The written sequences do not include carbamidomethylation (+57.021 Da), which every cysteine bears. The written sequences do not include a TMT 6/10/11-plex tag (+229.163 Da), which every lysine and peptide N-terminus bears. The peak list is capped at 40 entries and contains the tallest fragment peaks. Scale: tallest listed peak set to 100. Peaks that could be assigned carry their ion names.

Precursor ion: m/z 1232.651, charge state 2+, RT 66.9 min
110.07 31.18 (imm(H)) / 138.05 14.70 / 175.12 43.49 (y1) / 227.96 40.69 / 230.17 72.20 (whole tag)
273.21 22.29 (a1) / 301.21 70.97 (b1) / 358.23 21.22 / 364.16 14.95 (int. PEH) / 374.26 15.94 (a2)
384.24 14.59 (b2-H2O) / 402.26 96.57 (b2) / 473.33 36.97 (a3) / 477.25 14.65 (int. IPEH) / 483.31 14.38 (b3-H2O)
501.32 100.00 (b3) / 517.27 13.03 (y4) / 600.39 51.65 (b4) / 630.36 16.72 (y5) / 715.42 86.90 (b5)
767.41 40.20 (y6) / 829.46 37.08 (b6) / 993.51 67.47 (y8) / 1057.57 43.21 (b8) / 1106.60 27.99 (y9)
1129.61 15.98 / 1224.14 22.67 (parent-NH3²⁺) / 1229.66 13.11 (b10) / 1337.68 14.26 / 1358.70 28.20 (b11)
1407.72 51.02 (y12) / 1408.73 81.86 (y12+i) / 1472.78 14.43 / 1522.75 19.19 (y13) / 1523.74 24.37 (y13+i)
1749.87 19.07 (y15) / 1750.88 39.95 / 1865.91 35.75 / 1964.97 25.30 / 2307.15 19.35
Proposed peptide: ATVVDNLDATEIPEHINVER
Confidence in the match: high
Chemical formula: C103[13C]4H175N28[15N]O37
Share of listed intensity explained: 83%
Cleavages seen: 15 of 19
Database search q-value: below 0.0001
Source protein: Myosin-VIIa (ck, Q9V3Z6)
Organism: Drosophila melanogaster
Observed mass: 2463.287 Da

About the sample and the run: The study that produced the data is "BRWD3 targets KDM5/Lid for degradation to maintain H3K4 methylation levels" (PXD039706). The material is from Drosophila melanogaster. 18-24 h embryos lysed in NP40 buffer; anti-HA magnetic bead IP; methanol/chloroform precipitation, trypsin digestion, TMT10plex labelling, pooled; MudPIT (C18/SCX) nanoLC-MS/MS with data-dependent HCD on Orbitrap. Conditions of this sample: material: embryos; time: 18-24 h after egg laying; extract: anti-HA immunoprecipitation; mixed conditions: BRWD3-HA IP and Oregon-R control IP, 3 replicates each. Peptides were produced with trypsin as the protease. Fragmentation was carried out by HCD, with Orbitrap Fusion as the instrument.